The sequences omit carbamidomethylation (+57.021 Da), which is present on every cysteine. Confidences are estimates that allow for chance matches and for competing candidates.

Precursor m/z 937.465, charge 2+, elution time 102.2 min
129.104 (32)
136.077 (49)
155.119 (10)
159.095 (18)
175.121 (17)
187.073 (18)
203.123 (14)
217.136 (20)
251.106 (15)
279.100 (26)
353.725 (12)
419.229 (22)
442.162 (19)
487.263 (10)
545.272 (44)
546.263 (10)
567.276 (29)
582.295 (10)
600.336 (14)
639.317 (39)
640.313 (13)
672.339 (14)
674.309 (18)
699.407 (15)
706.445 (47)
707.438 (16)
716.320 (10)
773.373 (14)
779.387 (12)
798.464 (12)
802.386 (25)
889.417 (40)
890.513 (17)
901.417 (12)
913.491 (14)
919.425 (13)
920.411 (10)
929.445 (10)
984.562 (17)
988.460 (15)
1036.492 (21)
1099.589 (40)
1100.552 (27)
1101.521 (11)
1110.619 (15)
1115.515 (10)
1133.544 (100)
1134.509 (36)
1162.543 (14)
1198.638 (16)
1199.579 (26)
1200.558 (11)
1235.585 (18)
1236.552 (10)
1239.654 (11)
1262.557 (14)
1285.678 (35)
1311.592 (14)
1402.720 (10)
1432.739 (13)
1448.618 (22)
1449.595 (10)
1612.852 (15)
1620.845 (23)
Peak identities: 175.121 is y1; 487.263 is y4; 600.336 is y5; 699.407 is y6; 984.562 is y9; 1099.589 is y10; 1198.638 is y11; 1285.678 is y12; 1432.739 is y13; 279.100 is b2; 442.162 is b3; 251.106 is a2; 136.077 is Y immonium
Candidate: DYYFSVDADVVLTNPR
How sure: 99%
Elemental formula: C85H124N20O28
Theoretical neutral mass: 1872.8894 Da
Explained intensity: 22%
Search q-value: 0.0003
Source protein: Procollagen-lysine,2-oxoglutarate 5-dioxygenase 2 (PLOD2, O00469)
Cleavage: one end was not made by the enzyme
Order not fixed by the main ion series: D1-Y2, A8-V10, T13-P15

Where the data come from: Source organism: Homo sapiens. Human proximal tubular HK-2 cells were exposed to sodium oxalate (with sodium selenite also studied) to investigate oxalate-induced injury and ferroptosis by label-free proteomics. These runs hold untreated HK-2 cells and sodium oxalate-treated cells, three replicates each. Recorded for this sample: strain: HK-2; material: cells. Proteins were proteolysed with trypsin. Instrument: Q Exactive (fragmentation by HCD).